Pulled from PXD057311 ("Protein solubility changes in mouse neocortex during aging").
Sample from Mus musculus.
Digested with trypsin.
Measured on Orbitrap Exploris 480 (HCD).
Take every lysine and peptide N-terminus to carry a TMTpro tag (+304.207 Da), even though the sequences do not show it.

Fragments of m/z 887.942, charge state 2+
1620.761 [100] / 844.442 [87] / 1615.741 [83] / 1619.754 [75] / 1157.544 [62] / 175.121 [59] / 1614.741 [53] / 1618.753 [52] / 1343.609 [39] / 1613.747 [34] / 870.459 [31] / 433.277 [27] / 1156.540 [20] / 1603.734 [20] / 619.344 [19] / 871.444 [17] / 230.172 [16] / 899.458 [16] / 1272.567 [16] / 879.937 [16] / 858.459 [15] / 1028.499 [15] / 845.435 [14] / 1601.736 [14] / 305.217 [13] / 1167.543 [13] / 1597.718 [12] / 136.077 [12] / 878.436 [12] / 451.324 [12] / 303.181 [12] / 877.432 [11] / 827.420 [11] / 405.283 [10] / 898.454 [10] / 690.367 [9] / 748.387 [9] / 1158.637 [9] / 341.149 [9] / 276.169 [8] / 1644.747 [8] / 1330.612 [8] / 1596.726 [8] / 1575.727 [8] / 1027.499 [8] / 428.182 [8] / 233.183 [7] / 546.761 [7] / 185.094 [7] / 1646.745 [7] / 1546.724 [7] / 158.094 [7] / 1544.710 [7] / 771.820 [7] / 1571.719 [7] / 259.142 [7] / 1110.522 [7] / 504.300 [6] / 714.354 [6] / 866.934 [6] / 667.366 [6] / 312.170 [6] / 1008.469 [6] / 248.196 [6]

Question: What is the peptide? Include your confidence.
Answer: QADEEMTGYVATR, 99%

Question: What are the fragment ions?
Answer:
175.12  y1
276.17  y2
898.45  y8
1027.50  y9
1156.54  y10
433.28  b1
619.34  b3
748.39  b4
877.43  b5
1008.47  b6
158.09  y1-NH3
259.14  y2-NH3
405.28  a1
136.08  imm. Y
305.22  whole tag
878.44  b5 iso1

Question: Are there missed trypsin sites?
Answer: No site was missed.

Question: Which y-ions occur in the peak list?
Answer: y1, y2, y8, y9 and y10.